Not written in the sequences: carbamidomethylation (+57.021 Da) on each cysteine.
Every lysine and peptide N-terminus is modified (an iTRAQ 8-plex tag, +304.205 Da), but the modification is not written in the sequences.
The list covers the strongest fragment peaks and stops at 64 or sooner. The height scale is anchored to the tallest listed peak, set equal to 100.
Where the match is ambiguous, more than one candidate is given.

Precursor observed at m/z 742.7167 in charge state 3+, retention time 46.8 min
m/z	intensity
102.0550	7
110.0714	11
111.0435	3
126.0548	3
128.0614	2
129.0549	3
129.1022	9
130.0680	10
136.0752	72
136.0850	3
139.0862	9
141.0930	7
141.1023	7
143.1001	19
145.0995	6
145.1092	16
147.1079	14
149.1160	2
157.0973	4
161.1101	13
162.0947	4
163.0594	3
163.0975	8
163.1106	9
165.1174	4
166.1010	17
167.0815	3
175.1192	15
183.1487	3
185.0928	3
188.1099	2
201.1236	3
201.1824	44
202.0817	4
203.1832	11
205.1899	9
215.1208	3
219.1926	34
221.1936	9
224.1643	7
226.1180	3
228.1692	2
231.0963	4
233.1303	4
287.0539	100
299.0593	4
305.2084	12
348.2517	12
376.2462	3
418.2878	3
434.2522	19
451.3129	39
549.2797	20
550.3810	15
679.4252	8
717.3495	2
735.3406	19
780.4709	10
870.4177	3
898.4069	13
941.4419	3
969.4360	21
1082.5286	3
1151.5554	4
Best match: EN[Deamidated]GEYALSNYTEVK
How sure: near certain
Modified residues: deamidation on N2
Molecular formula: C84[13C]14H152N22[15N]2O34
Error: -1.4 ppm
Bond coverage: 10 of 13
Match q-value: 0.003
Neutral mass: 2225.128 Da
Order not fixed by the main ion series: G3-E4, S8-Y10
Peaks accounted for: Imm-E (102.06); Imm-Y (136.08); whole tag (305.21); b1+ (434.25); y1+ (451.31); b2+ (549.28); y2+ (550.38); y3+ (679.43); b4+ (735.34); y4+ (780.47); b5+ (898.41); a6+ (941.44); b6+ (969.44); b7+ (1082.53); b8-H2O+ (1151.56)

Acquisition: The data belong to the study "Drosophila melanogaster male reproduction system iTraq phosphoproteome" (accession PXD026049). The sample under study is from Drosophila melanogaster. Sample details: material: male reproductive system (testis, accessory gland, ejaculatory duct, ejaculatory bulb); extract: TiO2 phosphopeptide enrichment; mixed conditions: Wolbachia wMel-infected and uninfected males, 3 replicates each. The peptides result from digestion with trypsin. Instrument used: Q Exactive HF. Fragmentation used: HCD.